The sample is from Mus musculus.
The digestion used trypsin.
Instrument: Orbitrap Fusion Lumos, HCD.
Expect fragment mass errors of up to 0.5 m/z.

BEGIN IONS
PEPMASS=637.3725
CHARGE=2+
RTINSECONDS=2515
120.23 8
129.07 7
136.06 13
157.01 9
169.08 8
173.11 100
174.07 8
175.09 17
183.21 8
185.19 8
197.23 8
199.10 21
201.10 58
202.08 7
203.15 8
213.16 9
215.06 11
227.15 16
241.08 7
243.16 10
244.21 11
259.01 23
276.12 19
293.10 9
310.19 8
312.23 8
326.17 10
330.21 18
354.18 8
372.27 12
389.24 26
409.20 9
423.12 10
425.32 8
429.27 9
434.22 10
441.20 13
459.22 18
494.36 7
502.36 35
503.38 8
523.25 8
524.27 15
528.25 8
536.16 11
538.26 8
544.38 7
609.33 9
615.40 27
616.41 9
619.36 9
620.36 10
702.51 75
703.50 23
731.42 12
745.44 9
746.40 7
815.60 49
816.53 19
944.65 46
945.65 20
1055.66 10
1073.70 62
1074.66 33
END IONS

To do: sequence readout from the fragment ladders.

The precursor appears at m/z 637.3725 with charge 2+; its neutral mass is 1272.730 Da.

y ions read from the C-terminal end; the starting point is water plus a proton (19.018):
y1 175.09: +156.07 = R
y2 276.12: +101.03 = T
y3 389.24: +113.12 = L/I
y4 502.36: +113.12 = L/I
y5 615.40: +113.04 = L/I
y6 702.51: +87.11 = S
y7 815.60: +113.09 = L/I
y8 944.65: +129.05 = E
y9 1073.70: +129.05 = E
Mass difference, last y ion to MH+: 200.04 = a gap, perhaps A + E, or C + P, or L/I + S, or T + V

b ladder from the N-terminus, baseline proton = 1.007:
b2 201.10: +200.09 = a gap, perhaps A + E, or C + P, or L/I + S, or T + V
b3 330.21: +129.11 = E
b4 459.22: +129.01 = E

What the steps support is (200.09 Da)EELSLLLTR; they leave the rest open. Read L as L or I.

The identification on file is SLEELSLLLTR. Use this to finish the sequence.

SL weighs 200.116, for the gap of 200.09.
Total: 1272.729 Da calculated, 1272.730 Da from the precursor.

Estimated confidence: 99%
What each peak is: 173.11 a2+ | 175.09 y1+ | 183.21 b2-H2O+ | 201.10 b2+ | 276.12 y2+ | 312.23 b3-H2O+ | 330.21 b3+ | 372.27 y3-NH3+ | 389.24 y3+ | 441.20 b4-H2O+ | 459.22 b4+ | 502.36 y4+ | 503.38 y4+ isotope | 544.38 a5+ | 615.40 y5+ | 616.41 y5+ isotope | 702.51 y6+ | 703.50 y6+ isotope | 815.60 y7+ | 816.53 y7+ isotope | 944.65 y8+ | 945.65 y8+ isotope | 1055.66 y9-H2O+ | 1073.70 y9+ | 1074.66 y9+ isotope